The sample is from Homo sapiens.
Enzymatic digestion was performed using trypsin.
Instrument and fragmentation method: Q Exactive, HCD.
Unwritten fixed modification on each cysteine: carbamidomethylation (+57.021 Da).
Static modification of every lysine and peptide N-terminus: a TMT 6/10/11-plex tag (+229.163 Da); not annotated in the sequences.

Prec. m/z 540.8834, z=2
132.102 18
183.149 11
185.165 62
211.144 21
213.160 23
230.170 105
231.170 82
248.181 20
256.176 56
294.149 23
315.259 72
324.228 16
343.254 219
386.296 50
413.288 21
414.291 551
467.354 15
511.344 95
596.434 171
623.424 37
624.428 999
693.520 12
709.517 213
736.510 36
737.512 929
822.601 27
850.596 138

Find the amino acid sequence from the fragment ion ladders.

Neutral mass 1079.752 Da (precursor m/z 540.8834, 2+).

b ions, from the N-terminus, starting at a proton (1.007):
b1 343.254: +342.247 = L/I with the terminal +229.16
b2 414.291: +71.037 = A
b3 511.344: +97.053 = P
b4 624.428: +113.084 = L/I
b5 737.512: +113.084 = L/I
b6 850.596: +113.084 = L/I
MH+ minus water minus the last b ion: 212.15 = a gap (could be L/I + V, in either order)

Reading, N- to C-terminus: LAPLLL<gap 212.15> (unresolved stretches are given as masses). Mass does not tell L from I, so L stands for either.

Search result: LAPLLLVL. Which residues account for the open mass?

212.15 = VL (calculated 212.152)
Whole peptide: calculated 1079.752 Da, measured 1079.752.

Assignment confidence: firm, 99%
Fragment ions: 624.428: b4 | 737.512: b5 | 414.291: b2 | 343.254: b1 | 709.517: a5 | 596.434: a4 | 850.596: b6 | 230.170: cleaved tag | 511.344: b3 | 231.170: y2 | 315.259: a1 | 386.296: a2 | 822.601: a6 | 213.160: y2-18 | 211.144: internal PL | 132.102: y1 | 324.228: internal PLL | 183.149: internal PL-28